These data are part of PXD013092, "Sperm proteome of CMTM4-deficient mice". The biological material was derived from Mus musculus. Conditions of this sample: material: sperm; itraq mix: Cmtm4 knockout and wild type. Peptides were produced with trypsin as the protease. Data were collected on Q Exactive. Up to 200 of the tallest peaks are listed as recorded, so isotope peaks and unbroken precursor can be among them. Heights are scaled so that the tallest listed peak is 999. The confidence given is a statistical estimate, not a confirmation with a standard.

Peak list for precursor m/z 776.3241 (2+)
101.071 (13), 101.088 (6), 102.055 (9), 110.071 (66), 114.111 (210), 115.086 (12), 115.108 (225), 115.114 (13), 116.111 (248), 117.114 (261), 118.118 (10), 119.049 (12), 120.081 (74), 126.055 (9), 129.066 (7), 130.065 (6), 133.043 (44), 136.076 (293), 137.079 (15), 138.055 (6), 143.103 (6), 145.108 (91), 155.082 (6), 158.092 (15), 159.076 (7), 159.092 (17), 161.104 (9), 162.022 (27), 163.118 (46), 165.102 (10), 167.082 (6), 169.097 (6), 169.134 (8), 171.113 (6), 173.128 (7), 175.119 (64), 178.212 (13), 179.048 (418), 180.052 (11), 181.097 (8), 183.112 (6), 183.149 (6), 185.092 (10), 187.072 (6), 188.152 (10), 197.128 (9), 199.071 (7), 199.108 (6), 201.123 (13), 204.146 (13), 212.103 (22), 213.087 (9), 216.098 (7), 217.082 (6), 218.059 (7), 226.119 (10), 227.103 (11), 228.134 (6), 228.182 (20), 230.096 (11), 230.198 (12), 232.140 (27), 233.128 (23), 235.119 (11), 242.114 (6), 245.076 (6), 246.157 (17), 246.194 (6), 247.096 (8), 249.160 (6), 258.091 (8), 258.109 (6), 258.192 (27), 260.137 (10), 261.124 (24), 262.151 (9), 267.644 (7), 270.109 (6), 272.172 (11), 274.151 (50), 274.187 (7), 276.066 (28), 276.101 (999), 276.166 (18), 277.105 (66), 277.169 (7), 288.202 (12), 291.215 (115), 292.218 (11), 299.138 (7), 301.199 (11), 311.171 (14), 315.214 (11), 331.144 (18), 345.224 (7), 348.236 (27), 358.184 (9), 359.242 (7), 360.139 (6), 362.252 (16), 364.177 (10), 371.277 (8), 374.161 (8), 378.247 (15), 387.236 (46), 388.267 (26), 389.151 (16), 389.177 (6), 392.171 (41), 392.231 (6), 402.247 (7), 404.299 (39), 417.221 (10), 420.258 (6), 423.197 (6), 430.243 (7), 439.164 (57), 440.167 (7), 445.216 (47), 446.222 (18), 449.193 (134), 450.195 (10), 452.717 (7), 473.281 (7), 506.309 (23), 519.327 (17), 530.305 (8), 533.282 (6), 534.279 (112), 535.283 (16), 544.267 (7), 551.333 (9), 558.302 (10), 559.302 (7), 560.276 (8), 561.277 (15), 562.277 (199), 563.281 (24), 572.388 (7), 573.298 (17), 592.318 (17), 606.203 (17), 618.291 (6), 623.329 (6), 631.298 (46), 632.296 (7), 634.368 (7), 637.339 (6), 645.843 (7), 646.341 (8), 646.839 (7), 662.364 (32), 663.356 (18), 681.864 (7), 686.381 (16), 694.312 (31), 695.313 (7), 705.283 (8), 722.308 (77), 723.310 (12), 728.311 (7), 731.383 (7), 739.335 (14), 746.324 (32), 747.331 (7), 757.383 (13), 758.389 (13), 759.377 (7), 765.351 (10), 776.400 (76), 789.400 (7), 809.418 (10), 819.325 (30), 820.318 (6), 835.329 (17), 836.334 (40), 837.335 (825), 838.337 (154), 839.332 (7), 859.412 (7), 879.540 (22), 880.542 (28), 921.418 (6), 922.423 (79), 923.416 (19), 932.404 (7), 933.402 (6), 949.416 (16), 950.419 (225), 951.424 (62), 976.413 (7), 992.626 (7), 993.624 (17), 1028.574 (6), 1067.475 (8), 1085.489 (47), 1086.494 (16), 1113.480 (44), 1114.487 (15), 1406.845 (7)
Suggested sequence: (+144.10)-SC(+57.02)GLC(+57.02)DLYYPC(+57.02), probability 0.99
Modified residues: an iTRAQ 4-plex tag on the N-terminus, carbamidomethylation on C2, carbamidomethylation on C5 and carbamidomethylation on C11
Formula: C63[13C]3H98N15[15N]O21S3
Error: +0.7 ppm
Bond coverage: 10 of 10
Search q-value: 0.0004
Protein: Outer dense fiber protein 1 (Odf1, Q61999)
Residues: 64-74
Taxon: Mus musculus
Termini: one end was not made by the enzyme
Assigned peaks: y1 at 179.05 | y2 at 276.10 | y3 at 439.16 | b1 at 232.14 | b2 at 392.17 | b3 at 449.19 | b4 at 562.28 | b5 at 722.31 | b6 at 837.34 | b7 at 950.42 | b8 at 1113.48 | y2-18 at 258.09 | b2-18 at 374.16 | b4-18 at 544.27 | b6-18 at 819.33 | b7-18 at 932.40 | a1 at 204.15 | a2 at 364.18 | a4 at 534.28 | a5 at 694.31 | a7 at 922.42 | a8 at 1085.49 | int GL at 171.11 | int C(+57.02)G at 218.06 | int YP-28 at 233.13 | int YP at 261.12 | int C(+57.02)D at 276.07 | int C(+57.02)GL at 331.14 | int LC(+57.02)D at 389.15 | Imm-C(cam) at 133.04 | Imm-Y at 136.08 | intact tag at 145.11 | reporter ion at 114.11 | reporter ion at 115.11 | reporter ion at 115.11 | reporter ion at 116.11 | reporter ion at 117.11 | reporter ion iso1 at 118.12 | Imm-Y iso1 at 137.08 | y1 iso1 at 180.05 | y2 iso1 at 277.11 | y3 iso1 at 440.17 | b3 iso1 at 450.20 | a4 iso1 at 535.28 | b4 iso1 at 563.28 | a5 iso1 at 695.31 | b5 iso1 at 723.31 | b6 iso1 at 838.34 | b7-18 iso1 at 933.40 | b7 iso1 at 951.42 | a8 iso1 at 1086.49 | b8 iso1 at 1114.49